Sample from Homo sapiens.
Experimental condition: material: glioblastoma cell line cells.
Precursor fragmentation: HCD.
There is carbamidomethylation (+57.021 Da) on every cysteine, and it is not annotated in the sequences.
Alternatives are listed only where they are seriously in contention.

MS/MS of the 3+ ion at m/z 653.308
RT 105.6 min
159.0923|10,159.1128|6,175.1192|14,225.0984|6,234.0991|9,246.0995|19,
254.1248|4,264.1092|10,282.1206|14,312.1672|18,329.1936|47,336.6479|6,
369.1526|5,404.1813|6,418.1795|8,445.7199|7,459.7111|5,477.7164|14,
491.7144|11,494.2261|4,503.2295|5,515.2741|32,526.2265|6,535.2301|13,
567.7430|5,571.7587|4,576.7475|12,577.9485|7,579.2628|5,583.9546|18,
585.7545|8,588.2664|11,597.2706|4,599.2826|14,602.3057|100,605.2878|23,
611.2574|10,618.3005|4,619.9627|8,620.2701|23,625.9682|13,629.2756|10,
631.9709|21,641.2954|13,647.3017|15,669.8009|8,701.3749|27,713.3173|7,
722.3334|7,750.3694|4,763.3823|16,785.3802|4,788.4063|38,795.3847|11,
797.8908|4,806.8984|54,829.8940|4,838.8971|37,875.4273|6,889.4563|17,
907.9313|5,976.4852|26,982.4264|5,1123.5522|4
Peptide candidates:
#1 GSHSM[Oxidation]RYFSTSVSWPGR	confident
Chemical formula: C85H124N26O26S
Bond coverage: 13 of 16
Precursor neutral mass: 1956.902 Da
Stretches of unproven order: G1-S2, M5-R6, P15-G16
Peak identities:
175.12,y1
329.19,y3
515.27,y4
602.31,y5
701.37,y6
788.41,y7
889.46,y8
976.49,y9
1123.55,y10
795.38,y13++
838.90,y14++
605.29,y15+++
282.12,b3
369.15,b4
336.65,b6++
418.18,b7++
982.43,b8
491.71,b8++
535.23,b9++
585.75,b10++
629.28,b11++
312.17,y3-NH3
763.38,y13-CH4SO++
806.90,y14-CH4SO++
829.89,y14-H2O++
264.11,b3-H2O
526.23,b9-H2O++
576.75,b10-H2O++
620.27,b11-H2O++
669.80,b12-H2O++
713.32,b13-H2O++
254.12,a3
631.97,precursor-CH4SO+++
647.30,precursor-H2O+++
225.10,int SH
159.09,imm. W